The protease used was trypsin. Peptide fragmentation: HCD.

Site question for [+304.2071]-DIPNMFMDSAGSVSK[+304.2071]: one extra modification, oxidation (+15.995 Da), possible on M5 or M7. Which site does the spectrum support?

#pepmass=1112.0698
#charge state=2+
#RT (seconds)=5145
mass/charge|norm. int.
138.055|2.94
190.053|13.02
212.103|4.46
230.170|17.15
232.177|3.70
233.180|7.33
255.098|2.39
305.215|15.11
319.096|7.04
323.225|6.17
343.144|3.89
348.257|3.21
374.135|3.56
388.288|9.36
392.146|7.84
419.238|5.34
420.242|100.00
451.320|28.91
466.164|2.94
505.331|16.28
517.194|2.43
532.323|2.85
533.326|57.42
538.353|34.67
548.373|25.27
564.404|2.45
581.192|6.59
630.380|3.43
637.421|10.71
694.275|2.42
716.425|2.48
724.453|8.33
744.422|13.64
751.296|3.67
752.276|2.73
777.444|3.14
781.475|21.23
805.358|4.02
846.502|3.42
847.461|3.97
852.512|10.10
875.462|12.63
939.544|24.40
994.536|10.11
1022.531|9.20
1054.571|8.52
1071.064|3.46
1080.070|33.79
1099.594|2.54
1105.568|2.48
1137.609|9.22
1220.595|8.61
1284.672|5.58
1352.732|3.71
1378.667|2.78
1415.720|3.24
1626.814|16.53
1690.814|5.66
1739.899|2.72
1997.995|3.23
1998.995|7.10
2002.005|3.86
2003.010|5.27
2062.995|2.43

Judged by b5 at 875.462 and b6 at 1022.531, the fit is to M7 and not to M5. site: M7 | peptide: [+304.2071]-DIPNMFM[+15.9949]DSAGSVSK[+304.2071].

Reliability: confident
What each peak is:
  451.320 y1
  538.353 y2
  637.421 y3
  724.453 y4
  781.475 y5
  852.512 y6
  939.544 y7
  1054.571 y8
  1690.814 y13
  420.242 b1
  533.326 b2
  630.380 b3
  744.422 b4
  875.462 b5
  1022.531 b6
  1137.609 y9-CH4SO
  1284.672 y10-CH4SO
  1415.720 y11-CH4SO
  1626.814 y13-CH4SO
  1739.899 y14-CH4SO
  1105.568 b7-CH4SO
  1220.595 b8-CH4SO
  1378.667 b10-CH4SO
  505.331 a2
  716.425 a4
  994.536 a6
  1080.070 precursor-CH4SO 2+
  212.103 int. PN
  343.144 int. PNM
  752.276 int. PNMFM[+15.9949]D
  305.215 intact tag